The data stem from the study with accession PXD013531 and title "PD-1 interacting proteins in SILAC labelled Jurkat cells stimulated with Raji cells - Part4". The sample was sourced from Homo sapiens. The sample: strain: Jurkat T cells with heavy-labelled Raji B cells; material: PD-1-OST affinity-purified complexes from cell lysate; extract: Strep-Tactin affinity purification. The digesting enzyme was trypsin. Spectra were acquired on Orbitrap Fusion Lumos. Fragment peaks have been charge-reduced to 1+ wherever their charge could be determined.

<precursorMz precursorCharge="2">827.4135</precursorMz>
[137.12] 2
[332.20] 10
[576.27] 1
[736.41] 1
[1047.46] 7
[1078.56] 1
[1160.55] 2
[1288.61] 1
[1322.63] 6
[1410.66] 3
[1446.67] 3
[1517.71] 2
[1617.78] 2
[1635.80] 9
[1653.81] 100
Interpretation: K[Label:13C(6)15N(2)]AGTQIENIDEDFR[Label:13C(6)15N(4)]
P(correct): 99%
Mods: a heavy SILAC label on K1 and a heavy SILAC label on R14 | Formula: C57[13C]12H110N14[15N]6O26 | Calculated monoisotopic mass: 1652.8125 Da | Mass error: -0.0 ppm | Bond coverage: 8 of 13 | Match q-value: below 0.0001 | Source protein: Alpha-actinin-4 (ACTN4, O43707) | Location: 66-79 | Species: Homo sapiens | Observed mass: 1652.812 Da | Residues the ladder does not order: G3-T4, N8-D10, E11-D12, F13-R14
Fragment annotation: 332.20 [y2], 576.27 [y4], 736.41 [b7], 1047.46 [y8], 1078.56 [b10], 1160.55 [y9], 1288.61 [y10], 1322.63 [b12], 1446.67 [y12], 1517.71 [y13], 1653.81 [precursor]